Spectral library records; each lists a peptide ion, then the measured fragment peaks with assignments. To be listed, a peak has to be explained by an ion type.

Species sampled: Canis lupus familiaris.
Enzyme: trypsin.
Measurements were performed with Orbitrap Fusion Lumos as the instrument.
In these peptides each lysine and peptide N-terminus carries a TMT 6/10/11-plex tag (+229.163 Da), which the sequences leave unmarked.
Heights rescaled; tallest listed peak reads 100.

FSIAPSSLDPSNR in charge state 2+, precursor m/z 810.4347
1. [473.247] 100 y4+
2. [230.170] 31 tag ion
3. [648.393] 24 b4+
4. [577.356] 21 b3+
5. [464.271] 18 b2+
6. [1147.621] 16 b9+
7. [456.221] 13 y4-NH3+
8. [972.478] 11 y9+
9. [377.239] 11 b1+
10. [175.119] 8 y1+
11. [349.243] 7 a1+
12. [549.361] 7 a3+
13. [500.235] 5 int(PSSLD)
14. [559.342] 5 b3-H2O+
15. [1043.510] 4 y10+
16. [436.276] 3 a2+
17. [272.135] 3 y2-NH3+
18. [158.093] 2 y1-NH3+
19. [120.081] 2 Imm-F
Chance of being right: 99%

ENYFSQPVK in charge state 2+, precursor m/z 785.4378
1. [230.170] 100 tag ion
2. [572.397] 65 y3+
3. [376.276] 55 y1+
4. [473.255] 26 b2+
5. [636.321] 24 b3+
6. [608.324] 23 a3+
7. [998.479] 22 b6+
8. [359.213] 21 b1+
9. [331.218] 15 a1+
10. [783.388] 12 b4+
11. [870.424] 11 b5+
12. [970.487] 10 a6+
Chance of being right: 99%

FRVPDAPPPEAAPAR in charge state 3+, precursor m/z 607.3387
1. [844.491] 100 b5+
2. [808.435] 54 y8+
3. [711.382] 32 y7+
4. [976.528] 31 y10+
5. [1012.582] 27 b7+
6. [230.170] 25 tag ion
7. [915.528] 23 b6+
8. [905.489] 16 y9+
9. [1335.734] 16 b10+
10. [615.384] 14 b3-NH3+
11. [485.285] 14 y5+
12. [827.466] 13 b5-NH3+
13. [1406.772] 10 b11+
14. [326.183] 10 y3-NH3+
15. [898.505] 9 b6-NH3+
16. [1109.636] 9 b8+
17. [175.119] 9 y1+
18. [1477.809] 8 b12+
19. [533.340] 8 b2+
20. [516.315] 6 b2-NH3+
21. [453.247] 6 y9++
22. [614.328] 6 y6+
23. [826.478] 4 b5-H2O+
24. [343.210] 4 y3+
25. [356.193] 4 y7++
26. [213.087] 4 int(PD)
27. [791.410] 4 y8-NH3+
28. [169.097] 4 int(AP)
29. [1188.605] 4 y12+
30. [466.232] 3 int(PPEAA)
31. [421.210] 3 int(PPPE)
32. [141.102] 3 int(AP-CO)
33. [492.246] 2 int(PPPEA)
34. [158.092] 2 y1-NH3+
35. [395.193] 2 int(PPEA)
36. [563.283] 2 int(PPPEAA)
37. [897.516] 2 b6-H2O+
38. [888.459] 2 y9-NH3+
39. [298.139] 2 int(PEA)
40. [284.125] 2 int(PDA)
41. [887.531] 2 a6+
42. [632.411] 2 b3+
43. [324.154] 2 int(PPE)
44. [167.117] 2 int(PP-CO)
45. [377.238] 2 b1+
46. [195.113] 2 int(PP)
47. [185.092] 2 int(PD-CO)
Chance of being right: 99%